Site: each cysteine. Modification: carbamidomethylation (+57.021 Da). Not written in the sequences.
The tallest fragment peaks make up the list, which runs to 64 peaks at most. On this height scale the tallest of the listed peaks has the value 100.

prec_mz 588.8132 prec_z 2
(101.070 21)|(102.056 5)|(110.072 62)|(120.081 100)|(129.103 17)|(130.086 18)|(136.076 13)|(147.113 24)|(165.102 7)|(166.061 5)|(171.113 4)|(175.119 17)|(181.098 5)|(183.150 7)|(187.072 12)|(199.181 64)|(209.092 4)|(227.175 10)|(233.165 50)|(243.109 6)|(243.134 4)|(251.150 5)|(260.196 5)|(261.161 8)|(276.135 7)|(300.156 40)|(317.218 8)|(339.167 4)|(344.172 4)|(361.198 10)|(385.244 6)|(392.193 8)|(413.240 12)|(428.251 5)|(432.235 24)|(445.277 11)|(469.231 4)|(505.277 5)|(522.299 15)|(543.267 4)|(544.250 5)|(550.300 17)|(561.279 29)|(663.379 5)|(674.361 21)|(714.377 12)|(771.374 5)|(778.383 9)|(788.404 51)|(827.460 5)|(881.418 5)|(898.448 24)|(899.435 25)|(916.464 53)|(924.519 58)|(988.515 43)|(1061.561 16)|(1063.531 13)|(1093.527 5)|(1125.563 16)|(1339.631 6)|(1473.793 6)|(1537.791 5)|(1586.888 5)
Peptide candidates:
* LFQNLEAWR: 0.99
Mods: none | Formula: C55H81N15O14 | Mass error: +2.6 ppm | Protein: Methyl-accepting chemotaxis protein (TPE_1165, S5ZU23) | Protein positions: 112-120
Identified fragments: immonium Q = 101.070; immonium E = 102.056; immonium F = 120.081; y1+ = 175.119; a2+ = 233.165; QN internal = 243.109; LE internal = 243.134; b2+ = 261.161; FQ internal = 276.135; y2-NH3+ = 344.172; y2+ = 361.198; y3+ = 432.235; y4-H2O+ = 543.267; y4-NH3+ = 544.250; y4+ = 561.279; y5+ = 674.361; y6-NH3+ = 771.374; y6+ = 788.404; y7-H2O+ = 898.448; y7-NH3+ = 899.435; y7+ = 916.464; y8+ = 1063.531
Further peaks fit a co-eluting peptide: ILGELIHPIAM(+15.99)DQGLK, 3+, precursor 588.66. Ions: y1+ = 147.113; b2+ = 227.175; y2+ = 260.196; y3+ = 317.218; b4+ = 413.240; y4+ = 445.277; y9+ = 988.515

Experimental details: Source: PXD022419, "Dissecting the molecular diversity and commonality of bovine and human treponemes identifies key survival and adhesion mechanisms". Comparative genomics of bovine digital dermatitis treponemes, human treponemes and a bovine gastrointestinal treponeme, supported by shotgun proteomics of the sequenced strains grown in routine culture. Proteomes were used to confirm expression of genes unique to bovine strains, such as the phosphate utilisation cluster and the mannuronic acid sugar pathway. Sample conditions: organism: Treponema pedis; material: cell pellet. Protease for the digest: trypsin. Measurements were performed with Q Exactive as the instrument.